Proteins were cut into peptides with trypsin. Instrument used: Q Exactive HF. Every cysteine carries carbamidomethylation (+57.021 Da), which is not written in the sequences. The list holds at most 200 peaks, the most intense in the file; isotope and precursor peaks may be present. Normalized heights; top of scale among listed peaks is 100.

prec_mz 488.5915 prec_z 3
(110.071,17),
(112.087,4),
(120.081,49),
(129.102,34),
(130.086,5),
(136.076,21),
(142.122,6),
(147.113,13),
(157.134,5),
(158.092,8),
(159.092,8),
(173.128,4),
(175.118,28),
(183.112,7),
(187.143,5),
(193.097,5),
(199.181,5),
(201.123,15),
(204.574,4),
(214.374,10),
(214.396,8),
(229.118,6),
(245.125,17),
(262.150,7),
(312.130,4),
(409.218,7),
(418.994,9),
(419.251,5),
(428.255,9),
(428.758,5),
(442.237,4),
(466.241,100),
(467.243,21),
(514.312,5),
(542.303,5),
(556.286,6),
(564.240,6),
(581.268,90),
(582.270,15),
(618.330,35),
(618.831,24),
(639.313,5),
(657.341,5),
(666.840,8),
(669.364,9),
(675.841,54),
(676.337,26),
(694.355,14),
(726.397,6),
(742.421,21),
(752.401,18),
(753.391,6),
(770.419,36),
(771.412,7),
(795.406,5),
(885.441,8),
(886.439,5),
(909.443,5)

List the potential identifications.
LDGRLNTLDGFSR
Assignment confidence: almost certain, 99%

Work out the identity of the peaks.
112.087 (immonium R-NH3), 120.081 (immonium F), 158.092 (y1-NH3), 175.118 (y1), 201.123 (a2), 229.118 (b2), 245.125 (y2-NH3), 262.150 (y2), 409.218 (y3), 442.237 (b4), 466.241 (y4), 467.243 (y4 iso1), 564.240 (y5-NH3), 581.268 (y5), 582.270 (y5 iso1), 618.330 (y11(2+)), 618.831 (y11(2+) iso1), 666.840 (y12-H2O(2+)), 669.364 (b6), 675.841 (y12(2+)), 694.355 (y6), 742.421 (a7), 752.401 (b7-H2O), 753.391 (b7-NH3), 770.419 (b7), 795.406 (y7), 909.443 (y8)

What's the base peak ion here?
At m/z 466.241: y4, corresponding to the last 4 residues (GFSR), charge 1+.

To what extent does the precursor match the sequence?
Calculated m/z: 488.5916; error: -0.1 ppm.